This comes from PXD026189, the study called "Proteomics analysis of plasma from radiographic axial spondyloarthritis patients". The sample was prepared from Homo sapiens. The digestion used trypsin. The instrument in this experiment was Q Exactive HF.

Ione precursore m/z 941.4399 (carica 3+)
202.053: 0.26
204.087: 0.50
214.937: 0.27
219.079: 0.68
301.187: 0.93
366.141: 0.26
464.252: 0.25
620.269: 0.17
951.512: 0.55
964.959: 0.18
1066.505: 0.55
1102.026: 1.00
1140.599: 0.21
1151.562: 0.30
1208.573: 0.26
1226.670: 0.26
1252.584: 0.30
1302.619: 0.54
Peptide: AM[+15.9949]TSNVASVQC[+57.0215]DNSDKFPVYKYPGK (prob. 0.90)
Modifications: oxidation on M2 and carbamidomethylation on C11 | Chemical formula: C122H188N32O41S2 | Theoretical neutral mass: 2821.3051 Da | Precursor mass error: -2.6 ppm | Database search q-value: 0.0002 | Source protein: Platelet glycoprotein Ib alpha chain (GP1BA, P07359) | Location: 254-278 | Organism: Homo sapiens | Measured neutral mass: 2821.298 Da | Stretches of unproven order: A1-M2, T3-S4, S8-K21, P23-K25
Fragment annotation:
- b(2), 219.079
- y(3), 301.187
- y(4), 464.252
- b(6), 620.269
- y(18)²⁺, 1066.505
- y(19)²⁺, 1102.026
- y(20)²⁺, 1151.562
- y(21)²⁺, 1208.573
- y(23)²⁺, 1302.619